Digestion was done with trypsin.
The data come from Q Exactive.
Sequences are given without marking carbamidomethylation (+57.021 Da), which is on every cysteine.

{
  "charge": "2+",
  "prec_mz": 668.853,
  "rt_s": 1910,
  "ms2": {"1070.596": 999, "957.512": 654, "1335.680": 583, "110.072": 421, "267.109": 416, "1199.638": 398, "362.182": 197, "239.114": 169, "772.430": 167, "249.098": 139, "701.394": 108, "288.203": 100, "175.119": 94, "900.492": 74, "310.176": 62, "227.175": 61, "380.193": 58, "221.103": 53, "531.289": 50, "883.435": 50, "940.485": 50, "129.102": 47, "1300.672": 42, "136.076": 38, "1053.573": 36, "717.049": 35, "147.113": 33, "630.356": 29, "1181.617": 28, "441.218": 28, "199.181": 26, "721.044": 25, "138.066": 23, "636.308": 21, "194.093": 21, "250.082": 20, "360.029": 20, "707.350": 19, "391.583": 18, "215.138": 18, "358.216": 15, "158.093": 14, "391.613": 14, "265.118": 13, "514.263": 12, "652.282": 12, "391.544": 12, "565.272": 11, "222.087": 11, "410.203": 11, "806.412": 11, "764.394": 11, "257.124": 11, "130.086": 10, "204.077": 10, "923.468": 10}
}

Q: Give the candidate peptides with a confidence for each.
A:
* HEIGQAAVNELR, probability 99%

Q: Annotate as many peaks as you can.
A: 1070.60: y10; 957.51: y9; 110.07: imm H; 267.11: b2; 1199.64: y11; 362.18: b3-H2O; 239.11: a2; 772.43: y7; 249.10: b2-H2O; 701.39: y6; 288.20: y2; 175.12: y1; 900.49: y8; 380.19: b3; 531.29: y4; 940.49: y9-NH3; 1053.57: y10-NH3; 630.36: y5; 1181.62: y11-H2O; 636.31: b6; 707.35: b7; 158.09: y1-NH3; 514.26: y4-NH3; 565.27: b5; 806.41: b8; 257.12: int GQA